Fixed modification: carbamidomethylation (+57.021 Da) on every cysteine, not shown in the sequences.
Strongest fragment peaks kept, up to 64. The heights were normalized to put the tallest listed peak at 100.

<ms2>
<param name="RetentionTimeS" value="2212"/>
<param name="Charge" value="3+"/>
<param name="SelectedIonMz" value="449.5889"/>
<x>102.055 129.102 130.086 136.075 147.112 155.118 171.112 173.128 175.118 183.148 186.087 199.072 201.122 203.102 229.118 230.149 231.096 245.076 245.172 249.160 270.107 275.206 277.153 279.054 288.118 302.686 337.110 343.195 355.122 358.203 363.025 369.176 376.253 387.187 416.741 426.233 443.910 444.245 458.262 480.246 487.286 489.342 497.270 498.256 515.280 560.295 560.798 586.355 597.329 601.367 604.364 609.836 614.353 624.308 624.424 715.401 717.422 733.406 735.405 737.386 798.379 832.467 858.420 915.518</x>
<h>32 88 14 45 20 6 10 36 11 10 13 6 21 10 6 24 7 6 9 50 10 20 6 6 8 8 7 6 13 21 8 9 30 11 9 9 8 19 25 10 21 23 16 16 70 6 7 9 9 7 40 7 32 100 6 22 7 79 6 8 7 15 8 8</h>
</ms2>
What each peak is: 147.112 = y1 +K; 275.206 = y2 +K; 376.253 = y3 +T; 489.342 = y4 +L; 245.172 = y4++; 604.364 = y5 +D; 302.686 = y5++; 733.406 = y6 +E; 832.467 = y7 +V; 416.741 = y7++; 560.295 = y10++ +DTA; 609.836 = y11++ +V; 343.195 = b3 +KVD; 444.245 = b4 +T; 515.280 = b5 +A; 614.353 = b6 +V; 858.420 = b8 +ED; 129.102 = y1-H2O; 130.086 = y1-NH3; 586.355 = y5-H2O; 715.401 = y6-H2O; 358.203 = y6-H2O++; 426.233 = b4-H2O; 497.270 = b5-H2O; 498.256 = b5-NH3; 597.329 = b6-NH3; 487.286 = a5; 443.910 = precursor-NH3+++; 171.112 = AV internal; 201.122 = VE-CO internal; 229.118 = VE internal; 230.149 = TK internal; 245.076 = ED internal; 270.107 = DTA-H2O internal; 288.118 = DTA internal; 387.187 = VDTA internal; 458.262 = DLTK internal; 102.055 = imm. E; 560.798 = y10++ isotope
Proposed peptides:
1) KVDTAVEDLTKK - 99%
Molecular formula: C58H103N15O21
Calculated monoisotopic mass: 1345.7453 Da
Mass error: -0.3 ppm
Explained intensity: 66%
Cleavages seen: 11 of 11
Observed mass: 1345.745 Da

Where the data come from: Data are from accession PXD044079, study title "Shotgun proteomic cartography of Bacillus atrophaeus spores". The sample derives from Bacillus atrophaeus ATCC 9372. Sample conditions: strain: ATCC 9372; material: spores; extract: SDS-PAGE single band, trypsin digest. The protease used was trypsin. The experiment used Q Exactive HF as its mass spectrometer.